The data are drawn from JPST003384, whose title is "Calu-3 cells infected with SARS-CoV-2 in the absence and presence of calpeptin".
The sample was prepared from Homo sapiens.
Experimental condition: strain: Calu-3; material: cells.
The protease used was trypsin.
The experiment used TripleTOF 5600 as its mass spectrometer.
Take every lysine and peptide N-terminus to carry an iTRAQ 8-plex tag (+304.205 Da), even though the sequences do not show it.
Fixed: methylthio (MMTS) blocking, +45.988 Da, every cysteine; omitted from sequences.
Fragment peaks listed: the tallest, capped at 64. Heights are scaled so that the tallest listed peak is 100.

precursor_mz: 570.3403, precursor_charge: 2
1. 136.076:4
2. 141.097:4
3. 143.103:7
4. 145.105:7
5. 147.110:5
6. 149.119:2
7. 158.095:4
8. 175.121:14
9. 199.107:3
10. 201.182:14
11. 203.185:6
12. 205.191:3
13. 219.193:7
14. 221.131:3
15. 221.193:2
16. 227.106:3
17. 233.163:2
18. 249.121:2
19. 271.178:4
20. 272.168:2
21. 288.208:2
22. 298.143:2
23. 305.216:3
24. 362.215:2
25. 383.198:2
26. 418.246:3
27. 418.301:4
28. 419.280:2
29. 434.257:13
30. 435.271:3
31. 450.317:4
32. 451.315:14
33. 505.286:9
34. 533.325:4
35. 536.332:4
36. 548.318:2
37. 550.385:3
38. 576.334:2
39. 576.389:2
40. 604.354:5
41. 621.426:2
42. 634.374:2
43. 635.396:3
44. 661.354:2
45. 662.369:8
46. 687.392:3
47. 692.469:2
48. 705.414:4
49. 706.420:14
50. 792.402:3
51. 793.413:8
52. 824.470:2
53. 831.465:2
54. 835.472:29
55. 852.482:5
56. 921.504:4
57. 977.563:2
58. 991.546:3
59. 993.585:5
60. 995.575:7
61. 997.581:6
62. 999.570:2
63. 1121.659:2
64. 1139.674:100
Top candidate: EAVTFLR
Probability: 0.99
Modified residues: only the fixed ones | Precursor error: +0.6 ppm | Explained intensity: 47% | Backbone bonds with an ion: 6 of 6 | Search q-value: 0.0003 | Protein's organism: Homo sapiens | Precursor neutral mass: 1138.666 Da
Ions assigned: 1139.67: prec | 706.42: y6 | 175.12: y1 | 434.26: b1 | 505.29: b2 | 852.48: b5 | 604.35: b3 | 158.10: y1-NH3 | 705.41: b4 | 271.18: y2-NH3 | 435.27: y3 | 687.39: b4-H2O | 635.40: y5 | 305.22: tag ion | 418.25: y3-NH3 | 288.21: y2